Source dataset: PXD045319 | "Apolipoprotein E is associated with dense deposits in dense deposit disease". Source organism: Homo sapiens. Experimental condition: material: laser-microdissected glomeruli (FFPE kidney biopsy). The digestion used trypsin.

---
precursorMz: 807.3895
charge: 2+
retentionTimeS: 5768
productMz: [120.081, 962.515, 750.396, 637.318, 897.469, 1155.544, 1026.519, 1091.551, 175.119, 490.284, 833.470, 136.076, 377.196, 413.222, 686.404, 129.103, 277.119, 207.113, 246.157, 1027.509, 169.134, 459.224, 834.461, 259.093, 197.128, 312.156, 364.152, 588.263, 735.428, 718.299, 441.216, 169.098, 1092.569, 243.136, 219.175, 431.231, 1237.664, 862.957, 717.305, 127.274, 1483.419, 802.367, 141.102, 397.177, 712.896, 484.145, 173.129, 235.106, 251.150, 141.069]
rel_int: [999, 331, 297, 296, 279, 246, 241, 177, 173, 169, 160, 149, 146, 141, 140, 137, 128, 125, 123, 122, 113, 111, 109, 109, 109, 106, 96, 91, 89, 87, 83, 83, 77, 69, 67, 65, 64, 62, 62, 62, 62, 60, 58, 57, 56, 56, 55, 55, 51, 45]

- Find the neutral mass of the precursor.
  That works out to 1612.764 Da: (m/z − 1.00728) × 2.

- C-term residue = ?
  That is arginine (R).

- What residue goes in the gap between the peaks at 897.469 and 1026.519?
  Measured gap 129.050 versus residue mass 129.043: a match to glutamate (E).

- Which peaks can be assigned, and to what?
  175.119 y1 +R; 246.157 y2 +A; 377.196 y3 +M; 490.284 y4 +L; 637.318 y5 +M[Oxidation]; 750.396 y6 +I; 897.469 y7 +F; 1026.519 y8 +E; 1155.544 y9 +E; 312.156 b3 +[Gln->pyro-Glu]-QLS; 459.224 b4 +F; 588.263 b5 +E; 717.305 b6 +E; 686.404 y6-64; 833.470 y7-64; 962.515 y8-64; 1091.551 y9-64; 207.113 b2-18; 441.216 b4-18; 197.128 a2; 431.231 a4; 235.106 int SF; 259.093 int EE; 277.119 int FE; 364.152 int SFE; 120.081 immonium F

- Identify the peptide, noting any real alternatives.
  #1 [Gln->pyro-Glu]-QLSFEEFIM[Oxidation]LMAR [99%]

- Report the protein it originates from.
  Protein S100-A9 (S100A9, P06702), residues 73 to 85.

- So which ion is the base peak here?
  Identity of m/z 120.081: immonium F - the immonium ion of phenylalanine.